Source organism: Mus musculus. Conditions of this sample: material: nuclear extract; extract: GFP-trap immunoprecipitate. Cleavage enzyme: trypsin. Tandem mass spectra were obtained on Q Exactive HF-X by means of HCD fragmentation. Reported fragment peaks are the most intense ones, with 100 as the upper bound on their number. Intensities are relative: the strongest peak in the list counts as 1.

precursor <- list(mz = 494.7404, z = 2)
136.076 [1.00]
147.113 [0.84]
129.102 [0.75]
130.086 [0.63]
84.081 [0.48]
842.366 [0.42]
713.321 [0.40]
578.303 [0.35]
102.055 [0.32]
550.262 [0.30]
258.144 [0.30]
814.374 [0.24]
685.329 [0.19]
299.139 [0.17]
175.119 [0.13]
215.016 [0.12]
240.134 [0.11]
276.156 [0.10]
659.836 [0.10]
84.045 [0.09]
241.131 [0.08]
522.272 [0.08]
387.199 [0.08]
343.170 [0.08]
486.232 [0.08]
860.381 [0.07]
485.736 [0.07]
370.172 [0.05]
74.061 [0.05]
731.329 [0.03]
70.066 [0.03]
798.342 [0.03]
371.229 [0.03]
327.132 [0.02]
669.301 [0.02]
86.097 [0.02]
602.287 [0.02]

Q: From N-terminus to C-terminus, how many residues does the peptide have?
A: Residues: 7.

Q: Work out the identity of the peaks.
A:
  147.113 y_1
  276.156 y_2
  602.287 y_4
  731.329 y_5
  387.199 b_3
  550.262 b_4
  713.321 b_5
  842.366 b_6
  129.102 y_1-H2O
  130.086 y_1-NH3
  258.144 y_2-H2O
  241.131 b_2-NH3
  370.172 b_3-NH3
  74.061 a_1
  685.329 a_5
  814.374 a_6
  485.736 prec-H2O++
  486.232 prec-NH3++
  299.139 internal-YY-CO
  327.132 internal-YY
  84.045 E-H2O immonium
  84.081 K-NH3 immonium
  102.055 E immonium
  136.076 Y immonium

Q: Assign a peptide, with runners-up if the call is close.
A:
1. TREYYEK - near certain

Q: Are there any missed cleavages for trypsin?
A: 1: after R2.